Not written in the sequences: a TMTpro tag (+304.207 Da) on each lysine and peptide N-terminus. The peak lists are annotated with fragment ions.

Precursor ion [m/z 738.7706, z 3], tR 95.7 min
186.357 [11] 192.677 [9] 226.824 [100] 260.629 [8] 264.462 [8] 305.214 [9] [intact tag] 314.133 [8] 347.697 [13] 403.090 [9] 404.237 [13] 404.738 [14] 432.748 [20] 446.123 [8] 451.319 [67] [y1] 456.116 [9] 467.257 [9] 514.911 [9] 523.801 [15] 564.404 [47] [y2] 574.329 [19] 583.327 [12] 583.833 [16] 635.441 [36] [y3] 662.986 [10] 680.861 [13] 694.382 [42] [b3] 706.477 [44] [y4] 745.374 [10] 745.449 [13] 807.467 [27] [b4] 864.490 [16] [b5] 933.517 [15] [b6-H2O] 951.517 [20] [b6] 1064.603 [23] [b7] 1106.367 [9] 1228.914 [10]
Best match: FNQIGSLTETLAAIK
Probability correct: 0.99
PTMs: only the fixed ones | Formula: C88[13C]14H170N20[15N]4O29 | Calculated mass: 2213.2917 Da | Intensity explained: 48% | Order not shown by the fragments: F1-Q3, T8-L11

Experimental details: The protein sample was treated with trypsin for digestion. Instrument for these spectra: Orbitrap Fusion Lumos.